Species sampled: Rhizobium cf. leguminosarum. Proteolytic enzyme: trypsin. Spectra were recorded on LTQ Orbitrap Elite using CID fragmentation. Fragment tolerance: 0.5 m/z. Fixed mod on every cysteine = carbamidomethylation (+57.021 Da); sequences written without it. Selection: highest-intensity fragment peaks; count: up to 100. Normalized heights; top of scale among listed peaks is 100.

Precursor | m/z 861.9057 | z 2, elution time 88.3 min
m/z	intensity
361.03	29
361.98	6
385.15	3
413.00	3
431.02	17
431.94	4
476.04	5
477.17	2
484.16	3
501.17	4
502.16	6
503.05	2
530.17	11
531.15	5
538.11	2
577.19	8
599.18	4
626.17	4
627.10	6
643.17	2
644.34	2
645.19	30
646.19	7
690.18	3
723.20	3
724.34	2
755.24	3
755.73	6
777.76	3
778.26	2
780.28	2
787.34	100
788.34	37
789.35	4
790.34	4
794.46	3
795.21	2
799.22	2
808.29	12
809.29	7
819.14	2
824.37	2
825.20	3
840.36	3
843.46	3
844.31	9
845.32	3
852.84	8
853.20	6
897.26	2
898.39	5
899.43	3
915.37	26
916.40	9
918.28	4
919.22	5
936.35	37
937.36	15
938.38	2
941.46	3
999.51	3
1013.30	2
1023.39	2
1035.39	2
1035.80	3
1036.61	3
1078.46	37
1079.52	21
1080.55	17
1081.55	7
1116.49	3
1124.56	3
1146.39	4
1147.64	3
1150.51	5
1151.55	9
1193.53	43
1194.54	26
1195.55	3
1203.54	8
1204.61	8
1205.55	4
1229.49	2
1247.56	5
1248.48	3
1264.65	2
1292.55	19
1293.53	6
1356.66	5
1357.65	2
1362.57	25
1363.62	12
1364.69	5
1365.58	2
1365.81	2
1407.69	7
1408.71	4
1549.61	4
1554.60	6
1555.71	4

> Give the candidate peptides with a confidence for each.
PAFDVDYQPLTDWR
Certainty: secure, 99%

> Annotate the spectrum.
y2 = 361.03; y2 M+1 = 361.98; b4 = 431.02; b4 M+1 = 431.94; a5 = 502.16; b5 = 530.17; b5 M+1 = 531.15; y4 = 577.19; b6-H2O = 627.10; b6 = 645.19; b6 M+1 = 646.19; y5 = 690.18; a7 = 780.28; y6 = 787.34; y6 M+1 = 788.34; b7 = 808.29; b7 M+1 = 809.29; y7-NH3 = 898.39; y7-NH3 M+1 = 899.43; y7 = 915.37; y7 M+1 = 916.40; b8-H2O = 918.28; b8-NH3 = 919.22; b8 = 936.35; b8 M+1 = 937.36; y8 = 1078.46; y8 M+1 = 1079.52; b10 = 1146.39; y9 = 1193.53; y9 M+1 = 1194.54; b11-H2O = 1229.49; b11 = 1247.56; b11 M+1 = 1248.48; y10 = 1292.55; y10 M+1 = 1293.53; b12 = 1362.57; b12 M+1 = 1363.62; y12 = 1554.60; y12 M+1 = 1555.71

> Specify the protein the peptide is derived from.
Xanthine dehydrogenase small subunit (A4U53_02725, A0A179BSK7, Rhizobium leguminosarum), residues 440 to 453 (shared; other genes: 1).

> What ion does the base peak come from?
Peak m/z 787.34 -> y6: the last 6 residues (PLTDWR), charge 1+.

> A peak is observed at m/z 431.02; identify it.
m/z 431.02 is b4: the first 4 residues (PAFD), charge 1+.

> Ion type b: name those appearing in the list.
b4, b5, b6, b7, b8, b10, b11 and b12.